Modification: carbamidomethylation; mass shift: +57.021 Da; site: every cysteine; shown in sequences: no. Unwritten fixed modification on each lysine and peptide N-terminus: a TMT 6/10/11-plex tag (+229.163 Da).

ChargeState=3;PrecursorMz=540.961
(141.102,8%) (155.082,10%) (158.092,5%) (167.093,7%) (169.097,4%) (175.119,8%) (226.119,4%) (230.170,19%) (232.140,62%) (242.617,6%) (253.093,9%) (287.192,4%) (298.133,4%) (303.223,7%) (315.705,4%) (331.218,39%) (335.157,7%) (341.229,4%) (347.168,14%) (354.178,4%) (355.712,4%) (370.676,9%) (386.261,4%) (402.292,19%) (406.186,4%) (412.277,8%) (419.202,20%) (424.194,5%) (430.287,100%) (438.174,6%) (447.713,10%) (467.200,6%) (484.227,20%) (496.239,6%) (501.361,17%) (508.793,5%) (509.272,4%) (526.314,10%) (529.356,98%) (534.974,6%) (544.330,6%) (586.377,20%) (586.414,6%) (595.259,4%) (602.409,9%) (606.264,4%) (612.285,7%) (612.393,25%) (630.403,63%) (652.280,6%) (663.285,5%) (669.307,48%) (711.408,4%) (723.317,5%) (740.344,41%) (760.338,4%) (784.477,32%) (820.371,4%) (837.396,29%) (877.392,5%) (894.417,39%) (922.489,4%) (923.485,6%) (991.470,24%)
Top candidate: TVVTPGPAGQHDGR
Estimated probability: 99%
Modifications: only the fixed ones
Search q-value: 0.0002
Observed mass: 1619.861 Da
Stretches of unproven order: none
Peak identities: PA-CO internal 141.102, PG internal 155.082, y1-NH3 158.092, PA internal 169.097, y1 175.119, GPA internal 226.119, tag ion 230.170, y2 232.140, y4^2 242.617, HD internal 253.093, y5-NH3^2 298.133, a1 303.223, b1 331.218, y6^2 335.157, y3 347.168, PAGQ internal 354.178, y7^2 370.676, a2 402.292, b2-H2O 412.277, y8^2 419.202, b2 430.287, GQHD internal 438.174, y9^2 447.713, y4-NH3 467.200, y4 484.227, y10^2 496.239, a3 501.361, b3 529.356, y5-NH3 595.259, a4 602.409, PAGQHD internal 606.264, y5 612.285, b4-H2O 612.393, b4 630.403, y6-NH3 652.280, y6 669.307, y7-NH3 723.317, y7 740.344, b6 784.477, y8-NH3 820.371, y8 837.396, y9-NH3 877.392, y9 894.417, y10 991.470

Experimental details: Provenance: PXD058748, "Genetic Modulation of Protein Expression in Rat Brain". This sample is of Rattus norvegicus origin. Sample conditions: material: whole brain. Peptides were generated by digestion with trypsin. Run on Orbitrap Fusion, fragmented with HCD.